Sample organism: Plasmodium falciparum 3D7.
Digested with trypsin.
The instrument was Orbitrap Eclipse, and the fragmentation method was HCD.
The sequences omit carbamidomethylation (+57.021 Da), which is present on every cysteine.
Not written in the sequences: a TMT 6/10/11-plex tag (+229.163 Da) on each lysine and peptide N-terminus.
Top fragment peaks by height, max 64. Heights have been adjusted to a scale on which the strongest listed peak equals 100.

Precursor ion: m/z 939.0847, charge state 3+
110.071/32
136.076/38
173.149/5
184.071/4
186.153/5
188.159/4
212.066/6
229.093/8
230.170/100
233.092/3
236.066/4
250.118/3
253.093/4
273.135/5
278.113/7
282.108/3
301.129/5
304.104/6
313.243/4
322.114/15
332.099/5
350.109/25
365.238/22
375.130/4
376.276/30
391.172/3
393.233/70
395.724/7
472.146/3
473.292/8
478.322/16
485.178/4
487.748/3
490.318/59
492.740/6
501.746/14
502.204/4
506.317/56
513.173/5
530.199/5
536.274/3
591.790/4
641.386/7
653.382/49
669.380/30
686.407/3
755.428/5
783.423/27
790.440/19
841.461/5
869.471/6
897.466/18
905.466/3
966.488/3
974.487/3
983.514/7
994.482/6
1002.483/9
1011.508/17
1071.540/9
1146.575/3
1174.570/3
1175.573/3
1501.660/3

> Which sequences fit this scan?
- YIYNNNYNNDEPS[Phospho]DHYNK (confidence 99%)

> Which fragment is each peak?
110.071 imm(H) | 136.076 imm(Y) | 229.093 int(NN) | 230.170 whole tag | 250.118 int(YN-CO) | 253.093 int(DH) | 273.135 int(HY-CO) | 278.113 int(YN) | 301.129 int(HY) | 365.238 a1 | 376.276 y1 | 393.233 b1 | 395.724 y4 2+ | 473.292 y2-NH3 | 478.322 a2 | 487.748 y6-H3PO4 2+ | 490.318 y2 | 506.317 b2 | 530.199 int(DHYN) | 536.274 y7-H3PO4 2+ | 641.386 a3 | 653.382 y3 | 669.380 b3 | 755.428 a4 | 783.423 b4 | 790.440 y4 | 869.471 a5 | 897.466 b5 | 905.466 y5 | 974.487 y6-H3PO4 | 983.514 a6 | 994.482 b6-NH3 | 1011.508 b6 | 1071.540 y7-H3PO4 | 1146.575 a7 | 1174.570 b7 | 1175.573 b7 M+1

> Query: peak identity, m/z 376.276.
Identity of m/z 376.276: y1 - the last residue (K), charge 1+.

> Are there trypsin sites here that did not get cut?
Missed cleavages: none.

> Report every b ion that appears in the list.
b1, b2, b3, b4, b5, b6 and b7.

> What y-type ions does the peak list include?
y1, y2, y3, y4 and y5.